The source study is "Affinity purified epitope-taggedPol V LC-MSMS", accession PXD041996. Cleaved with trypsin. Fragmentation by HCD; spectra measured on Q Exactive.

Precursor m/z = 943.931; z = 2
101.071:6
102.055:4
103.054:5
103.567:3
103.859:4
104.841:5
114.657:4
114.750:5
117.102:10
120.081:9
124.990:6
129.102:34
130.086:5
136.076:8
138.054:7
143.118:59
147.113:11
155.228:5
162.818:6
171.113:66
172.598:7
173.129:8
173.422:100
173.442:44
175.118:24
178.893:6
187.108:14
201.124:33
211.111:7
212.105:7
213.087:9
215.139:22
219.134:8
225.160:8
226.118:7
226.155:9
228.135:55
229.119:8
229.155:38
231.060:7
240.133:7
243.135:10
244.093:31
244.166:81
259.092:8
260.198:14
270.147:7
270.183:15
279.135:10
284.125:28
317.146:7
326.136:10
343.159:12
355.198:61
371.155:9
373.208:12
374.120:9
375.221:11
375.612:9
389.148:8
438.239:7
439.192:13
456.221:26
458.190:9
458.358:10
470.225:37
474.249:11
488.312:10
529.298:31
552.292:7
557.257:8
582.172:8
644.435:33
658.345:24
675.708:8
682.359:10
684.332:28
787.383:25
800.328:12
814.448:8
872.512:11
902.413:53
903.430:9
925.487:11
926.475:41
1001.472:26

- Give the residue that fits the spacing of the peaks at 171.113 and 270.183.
  The gap amounts to 99.070; the matching residue is valine (V) at residue mass 99.068.

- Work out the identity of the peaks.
  101.071 = imm. Q, 102.055 = imm. E, 129.102 = y1-H2O+, 130.086 = y1-NH3+, 143.118 = a2+, 147.113 = y1+, 171.113 = b2+, 226.155 = y2-H2O+, 244.166 = y2+, 270.183 = b3+, 343.159 = internal VQD, 355.198 = y3-H2O+, 373.208 = y3+, 374.120 = internal DEE, 458.190 = internal VQDD, 529.298 = y5+, 557.257 = y10-NH3++, 658.345 = y6+, 787.383 = y7+, 902.413 = y8+, 1001.472 = y9+

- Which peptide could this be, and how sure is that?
  AVVQDDEEVDEEGVEPK
Reliability: high

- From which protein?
  Nascent polypeptide-associated complex subunit alpha-like protein 1 (At3g12390, Q9LHG9), residues 151 to 167; it is shared, with other genes numbering 1.

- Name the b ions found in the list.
  b2 and b3.

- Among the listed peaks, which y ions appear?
  y1, y2, y3, y5, y6, y7, y8 and y9.